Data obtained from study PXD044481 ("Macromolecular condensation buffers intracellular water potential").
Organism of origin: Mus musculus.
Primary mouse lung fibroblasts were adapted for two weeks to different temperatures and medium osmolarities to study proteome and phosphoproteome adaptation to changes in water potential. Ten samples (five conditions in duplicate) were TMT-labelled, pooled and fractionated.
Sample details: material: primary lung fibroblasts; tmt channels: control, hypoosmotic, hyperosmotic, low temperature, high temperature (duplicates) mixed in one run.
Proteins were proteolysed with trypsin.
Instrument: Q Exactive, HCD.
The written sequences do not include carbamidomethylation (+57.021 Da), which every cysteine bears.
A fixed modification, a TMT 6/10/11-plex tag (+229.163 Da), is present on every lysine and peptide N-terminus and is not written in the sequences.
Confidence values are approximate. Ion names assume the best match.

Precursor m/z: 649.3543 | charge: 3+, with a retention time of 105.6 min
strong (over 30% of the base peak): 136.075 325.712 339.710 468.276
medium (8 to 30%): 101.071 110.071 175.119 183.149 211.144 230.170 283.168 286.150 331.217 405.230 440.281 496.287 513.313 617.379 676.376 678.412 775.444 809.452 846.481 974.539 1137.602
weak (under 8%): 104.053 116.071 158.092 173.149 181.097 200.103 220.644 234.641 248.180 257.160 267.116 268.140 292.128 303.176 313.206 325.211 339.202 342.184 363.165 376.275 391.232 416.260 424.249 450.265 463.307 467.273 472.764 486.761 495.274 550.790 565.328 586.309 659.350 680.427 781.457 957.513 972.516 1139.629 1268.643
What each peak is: [(101.071, "Q immonium"), (104.053, "M immonium"), (110.071, "H immonium"), (136.075, "Y immonium"), (158.092, "y1-17"), (175.119, "y1"), (183.149, "internal PL-28"), (200.103, "internal QA"), (211.144, "internal PL"), (230.170, "whole tag"), (234.641, "b2^2+"), (257.160, "y4^2+"), (283.168, "b3^2+"), (286.150, "y2-17"), (292.128, "internal YQ"), (303.176, "y2"), (331.217, "b1"), (339.202, "internal PLQ"), (339.710, "b4^2+"), (342.184, "internal PLM"), (363.165, "internal YQA"), (405.230, "b5^2+"), (416.260, "y3"), (440.281, "a2"), (450.265, "b2-18"), (468.276, "b2"), (486.761, "b6^2+"), (496.287, "y4-17"), (513.313, "y4"), (550.790, "b7^2+"), (565.328, "b3"), (586.309, "b8^2+"), (659.350, "y5-17"), (676.376, "y5"), (678.412, "b4"), (775.444, "y6"), (781.457, "a5"), (809.452, "b5"), (846.481, "y7"), (957.513, "y8-17"), (972.516, "b6"), (974.539, "y8"), (1137.602, "y9"), (1268.643, "y10")]
Peptide matches:
#1 THPLMYQAVYPLQR: 0.99
Mods: only the fixed ones
Chemical formula: C87[13C]4H141N22[15N]O22S
Precursor error: -1.9 ppm
Intensity explained: 76%
Bond coverage: 13 of 13
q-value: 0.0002
Protein's organism: Mus musculus
Precursor neutral mass: 1945.041 Da
Residues the ladder does not order: none